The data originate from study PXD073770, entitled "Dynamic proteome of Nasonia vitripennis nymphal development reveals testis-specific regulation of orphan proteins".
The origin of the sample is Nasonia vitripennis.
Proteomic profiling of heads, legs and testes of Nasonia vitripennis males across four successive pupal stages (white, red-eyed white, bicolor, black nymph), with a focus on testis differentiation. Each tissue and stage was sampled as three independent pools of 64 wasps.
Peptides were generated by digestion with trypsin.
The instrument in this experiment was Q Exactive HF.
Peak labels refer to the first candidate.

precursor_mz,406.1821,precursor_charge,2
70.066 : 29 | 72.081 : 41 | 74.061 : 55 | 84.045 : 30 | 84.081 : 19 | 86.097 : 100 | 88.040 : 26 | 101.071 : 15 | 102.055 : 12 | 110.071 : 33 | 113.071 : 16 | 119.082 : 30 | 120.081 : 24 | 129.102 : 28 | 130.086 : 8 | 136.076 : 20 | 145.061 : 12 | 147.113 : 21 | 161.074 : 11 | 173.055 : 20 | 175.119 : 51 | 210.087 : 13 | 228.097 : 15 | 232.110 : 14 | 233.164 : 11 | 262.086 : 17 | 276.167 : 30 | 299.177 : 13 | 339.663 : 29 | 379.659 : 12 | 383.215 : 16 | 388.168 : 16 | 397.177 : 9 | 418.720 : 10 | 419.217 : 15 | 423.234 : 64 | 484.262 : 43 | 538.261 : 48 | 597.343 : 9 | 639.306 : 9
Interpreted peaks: 175.119 [y1]; 276.167 [y2]; 423.234 [y3]; 538.261 [y4]; 639.306 [y5]; 173.055 [b2]; 339.663 [y6-H2O^2]; 88.040 [a1]; 145.061 [a2]; 397.177 [p-H2O^2]; 74.061 [T immonium]; 120.081 [F immonium]
Suggested sequence: DGTDFTR
How sure: 99%
Precursor error: -1.4 ppm; Share of listed intensity explained: 38%; Backbone bonds with an ion: 5 of 6; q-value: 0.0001; Neutral mass: 810.350 Da